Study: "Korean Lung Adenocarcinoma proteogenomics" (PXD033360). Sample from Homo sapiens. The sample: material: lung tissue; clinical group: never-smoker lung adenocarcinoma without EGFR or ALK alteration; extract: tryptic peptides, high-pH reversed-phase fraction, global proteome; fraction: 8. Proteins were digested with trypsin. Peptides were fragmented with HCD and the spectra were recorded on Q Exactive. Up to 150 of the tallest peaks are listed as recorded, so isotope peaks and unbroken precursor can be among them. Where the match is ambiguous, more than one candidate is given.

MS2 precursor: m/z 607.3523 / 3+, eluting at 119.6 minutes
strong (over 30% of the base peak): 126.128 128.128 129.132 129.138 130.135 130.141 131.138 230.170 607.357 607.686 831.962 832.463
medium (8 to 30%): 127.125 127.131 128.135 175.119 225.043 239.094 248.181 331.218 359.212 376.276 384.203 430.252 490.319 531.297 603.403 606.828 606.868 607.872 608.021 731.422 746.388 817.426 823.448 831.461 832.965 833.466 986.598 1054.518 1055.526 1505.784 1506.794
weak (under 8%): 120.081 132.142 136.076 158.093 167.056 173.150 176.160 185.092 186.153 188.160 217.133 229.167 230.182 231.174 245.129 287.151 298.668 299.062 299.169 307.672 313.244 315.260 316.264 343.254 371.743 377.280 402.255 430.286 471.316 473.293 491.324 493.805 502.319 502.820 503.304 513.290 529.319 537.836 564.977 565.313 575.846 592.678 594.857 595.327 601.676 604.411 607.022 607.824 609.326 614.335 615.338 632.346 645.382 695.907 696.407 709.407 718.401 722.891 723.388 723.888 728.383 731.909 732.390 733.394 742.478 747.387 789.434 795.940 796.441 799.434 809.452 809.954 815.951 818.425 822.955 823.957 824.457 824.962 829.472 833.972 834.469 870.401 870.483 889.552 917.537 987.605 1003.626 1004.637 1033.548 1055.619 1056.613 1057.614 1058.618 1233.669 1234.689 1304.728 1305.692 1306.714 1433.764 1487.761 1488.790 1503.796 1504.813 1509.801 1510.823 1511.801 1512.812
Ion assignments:
120.08 → immonium F
126.13 → reporter ion
127.13 → reporter ion
127.13 → reporter ion
128.13 → reporter ion
128.14 → reporter ion
129.13 → reporter ion
129.14 → reporter ion
130.14 → reporter ion
130.14 → reporter ion
131.14 → reporter ion
132.14 → reporter ion iso1
230.17 → whole tag
231.17 → whole tag iso1
331.22 → a1
359.21 → b1
371.74 → y4-NH3(2+)
376.28 → y1
377.28 → y1 iso1
402.26 → a2
430.25 → b2
473.29 → y2-NH3
490.32 → y2
491.32 → y2 iso1
493.81 → y6-NH3(2+)
502.32 → y6(2+)
502.82 → y6(2+) iso1
503.30 → a3
513.29 → b3-H2O
529.32 → y7-NH3(2+)
531.30 → b3
537.84 → y7(2+)
594.86 → y8(2+)
601.68 → precursor-NH3(3+)
603.40 → y3
604.41 → y3 iso1
607.36 → precursor(3+)
607.69 → precursor(3+) iso1
608.02 → precursor(3+) iso2
609.33 → b9(2+)
614.34 → b4-H2O
615.34 → b4-H2O iso1
632.35 → b4
645.38 → y9(2+)
695.91 → y10(2+)
696.41 → y10(2+) iso1
722.89 → b11(2+)
728.38 → b5-H2O
731.42 → y11(2+)
742.48 → y4-NH3
746.39 → b5
747.39 → b5 iso1
789.43 → a6
817.43 → b6
818.43 → b6 iso1
889.55 → y5-NH3
986.60 → y6-NH3
987.61 → y6-NH3 iso1
1003.63 → y6
1004.64 → y6 iso1
Sequence: (+229.16)-EATTNAPFRLNK(+229.16)
P(correct): 0.99
From protein: Leukocyte elastase inhibitor (SERPINB1, P30740)